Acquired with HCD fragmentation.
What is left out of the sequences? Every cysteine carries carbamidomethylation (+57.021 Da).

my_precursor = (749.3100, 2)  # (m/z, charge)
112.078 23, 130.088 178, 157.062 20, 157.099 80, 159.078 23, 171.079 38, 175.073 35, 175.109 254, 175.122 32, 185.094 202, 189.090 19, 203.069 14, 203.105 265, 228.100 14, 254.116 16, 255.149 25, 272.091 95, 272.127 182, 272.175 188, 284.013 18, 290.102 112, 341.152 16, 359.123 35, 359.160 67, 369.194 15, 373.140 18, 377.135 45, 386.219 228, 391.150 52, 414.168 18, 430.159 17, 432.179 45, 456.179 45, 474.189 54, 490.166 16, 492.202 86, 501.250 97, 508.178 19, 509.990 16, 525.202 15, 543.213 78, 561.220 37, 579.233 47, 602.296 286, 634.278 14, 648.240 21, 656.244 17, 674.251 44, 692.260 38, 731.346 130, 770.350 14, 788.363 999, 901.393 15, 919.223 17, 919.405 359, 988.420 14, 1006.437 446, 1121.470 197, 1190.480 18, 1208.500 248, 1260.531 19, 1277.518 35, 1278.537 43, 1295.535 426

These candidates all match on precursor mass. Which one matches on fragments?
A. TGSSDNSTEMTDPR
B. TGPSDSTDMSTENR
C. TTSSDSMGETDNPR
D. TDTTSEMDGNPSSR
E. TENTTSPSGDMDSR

C - TTSSDSMGETDNPR. The number of matched b and y ions is 3 for A, 2 for B, 15 for C, 2 for D and 2 for E.

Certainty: probable, 90%
Fragment assignments:
175.12  y(1)
272.18  y(2)
386.22  y(3)
501.25  y(4)
602.30  y(5)
731.35  y(6)
788.36  y(7)
919.41  y(8)
1006.44  y(9)
1121.47  y(10)
1208.50  y(11)
1295.54  y(12)
203.11  b(2)
492.20  b(5)
579.23  b(6)
255.15  y(2)-17
369.19  y(3)-17
770.35  y(7)-18
901.39  y(8)-18
988.42  y(9)-18
1190.48  y(11)-18
1277.52  y(12)-18
185.09  b(2)-18
272.13  b(3)-18
359.16  b(4)-18
474.19  b(5)-18
561.22  b(6)-18
692.26  b(7)-18
175.11  a(2)
157.06  internal SS-18
171.08  internal TS-18
175.07  internal SS
189.09  internal TS
203.07  internal SD
272.09  internal SSD-18
290.10  internal SSD
377.14  internal SSDS
391.15  internal TSSD